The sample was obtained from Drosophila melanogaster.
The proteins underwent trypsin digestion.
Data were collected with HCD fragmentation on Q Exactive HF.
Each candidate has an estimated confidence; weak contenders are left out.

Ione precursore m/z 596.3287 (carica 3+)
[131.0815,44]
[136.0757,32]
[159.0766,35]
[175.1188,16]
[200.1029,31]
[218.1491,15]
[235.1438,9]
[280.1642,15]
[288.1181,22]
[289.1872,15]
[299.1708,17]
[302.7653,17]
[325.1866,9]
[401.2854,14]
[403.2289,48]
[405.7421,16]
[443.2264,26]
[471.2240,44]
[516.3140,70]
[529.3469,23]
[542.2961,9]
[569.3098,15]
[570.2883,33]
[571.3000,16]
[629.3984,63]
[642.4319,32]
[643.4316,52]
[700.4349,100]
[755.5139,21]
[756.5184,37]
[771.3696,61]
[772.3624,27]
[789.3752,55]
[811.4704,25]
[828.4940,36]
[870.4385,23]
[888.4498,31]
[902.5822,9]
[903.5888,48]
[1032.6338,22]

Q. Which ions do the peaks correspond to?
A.
m/z 218.15: y2 +AK
m/z 289.19: y3 +A
m/z 403.23: y4 +N
m/z 516.31: y5 +I
m/z 629.40: y6 +I
m/z 700.43: y7 +A
m/z 828.49: y8 +Q
m/z 325.19: b3 +QPV
m/z 789.38: b7
m/z 888.45: b8 +V
m/z 811.47: y8-NH3
m/z 471.22: b4-NH3
m/z 569.31: b5-H2O
m/z 570.29: b5-NH3
m/z 771.37: b7-H2O
m/z 870.44: b8-H2O
m/z 200.10: AQ internal
m/z 299.17: VAQ internal
m/z 136.08: immonium Y

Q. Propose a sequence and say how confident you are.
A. QPVYVSDVAQAIINAAK [99%]
Likely also present: SAEFLLQLLR/2 at m/z 595.35, with b2 159.08, y1 175.12, b3 288.12, y3 401.29, y4 529.35, y5 642.43, y6 755.51, y7 902.58